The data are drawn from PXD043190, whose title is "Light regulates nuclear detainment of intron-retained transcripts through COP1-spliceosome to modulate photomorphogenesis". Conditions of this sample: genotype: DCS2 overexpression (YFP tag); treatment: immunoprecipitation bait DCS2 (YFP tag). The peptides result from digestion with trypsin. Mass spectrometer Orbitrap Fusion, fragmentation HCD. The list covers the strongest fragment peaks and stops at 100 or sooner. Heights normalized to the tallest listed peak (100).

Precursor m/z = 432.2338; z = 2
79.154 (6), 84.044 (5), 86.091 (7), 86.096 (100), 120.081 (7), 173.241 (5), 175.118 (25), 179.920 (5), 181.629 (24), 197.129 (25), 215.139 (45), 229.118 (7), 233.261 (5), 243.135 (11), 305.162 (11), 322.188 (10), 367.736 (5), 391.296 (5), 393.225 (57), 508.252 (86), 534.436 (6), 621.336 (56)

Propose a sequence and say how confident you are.
ELIDAFR
Confidence: near certain, 99%
Could also be: nothing close

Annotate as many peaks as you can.
y1+ 175.118 | y2+ 322.188 | y3+ 393.225 | y4+ 508.252 | y5+ 621.336 | b2+ 243.135 | y2-NH3+ 305.162 | a2+ 215.139 | int ID 229.118 | E-H2O immonium 84.044 | L/I immonium 86.096 | F immonium 120.081

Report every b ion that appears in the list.
b2.

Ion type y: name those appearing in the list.
y1, y2, y3, y4 and y5.

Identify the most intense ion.
The ion L/I immonium accounts for m/z 86.096: the immonium ion of leucine or isoleucine.

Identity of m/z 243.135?
mz=243.135; ion=b2+; description=the first 2 residues (EL), charge 1+